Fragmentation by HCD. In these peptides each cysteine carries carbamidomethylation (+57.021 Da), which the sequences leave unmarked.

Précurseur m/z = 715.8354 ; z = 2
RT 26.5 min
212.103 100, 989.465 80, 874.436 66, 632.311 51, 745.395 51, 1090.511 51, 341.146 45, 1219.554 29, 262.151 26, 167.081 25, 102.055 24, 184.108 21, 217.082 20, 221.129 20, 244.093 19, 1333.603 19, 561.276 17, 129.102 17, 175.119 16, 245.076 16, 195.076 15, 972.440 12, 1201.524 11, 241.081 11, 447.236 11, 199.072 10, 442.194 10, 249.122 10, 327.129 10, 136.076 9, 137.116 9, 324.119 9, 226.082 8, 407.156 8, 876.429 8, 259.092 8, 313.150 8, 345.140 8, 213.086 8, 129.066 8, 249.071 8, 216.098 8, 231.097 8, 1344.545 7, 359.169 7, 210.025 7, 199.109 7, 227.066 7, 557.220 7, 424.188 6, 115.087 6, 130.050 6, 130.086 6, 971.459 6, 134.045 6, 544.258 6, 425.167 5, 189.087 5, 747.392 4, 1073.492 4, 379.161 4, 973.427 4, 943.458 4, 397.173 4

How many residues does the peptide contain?
Length: 13 residues.

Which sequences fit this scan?
PNETN[Deamidated]EIANANSR [99%]

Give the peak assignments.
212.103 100 b(2), 989.465 80 y(9), 874.436 66 y(8), 632.311 51 y(6), 745.395 51 y(7), 1090.511 51 y(10), 341.146 45 b(3), 1219.554 29 y(11), 262.151 26 y(2), 167.081 25 n/a, 102.055 24 imm(E), 184.108 21 a(2), 217.082 20 internal TN[Deamidated], 221.129 20 n/a, 244.093 19 internal NE, 1333.603 19 y(12), 561.276 17 y(5), 129.102 17 n/a, 175.119 16 y(1), 245.076 16 internal N[Deamidated]E, 195.076 15 b(2)-NH3, 972.440 12 y(9)-NH3, 1201.524 11 n/a, 241.081 11 n/a, 447.236 11 y(4), 199.072 10 internal TN[Deamidated]-H2O, 442.194 10 b(4), 249.122 10 n/a, 327.129 10 internal NET-H2O, 136.076 9 n/a, 137.116 9 n/a, 324.119 9 b(3)-NH3, 226.082 8 internal NE-H2O, 407.156 8 n/a, 876.429 8 n/a, 259.092 8 n/a, 313.150 8 a(3), 345.140 8 internal NET, 213.086 8 internal ET-H2O, 129.066 8 n/a, 249.071 8 n/a, 216.098 8 internal NE-CO, 231.097 8 internal ET, 1344.545 7 n/a, 359.169 7 y(3)-NH3, 210.025 7 n/a, 199.109 7 n/a, 227.066 7 internal N[Deamidated]E-H2O, 557.220 7 b(5), 424.188 6 n/a, 115.087 6 n/a, 130.050 6 n/a, 130.086 6 n/a, 971.459 6 y(9)-H2O, 134.045 6 n/a, 544.258 6 n/a, 425.167 5 b(4)-NH3, 189.087 5 internal TN[Deamidated]-CO, 747.392 4 n/a, 1073.492 4 y(10)-NH3, 379.161 4 n/a, 973.427 4 n/a, 943.458 4 n/a, 397.173 4 n/a

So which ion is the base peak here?
m/z 212.103 is assigned as b(2), that is, the first 2 residues (PN), charge 1+.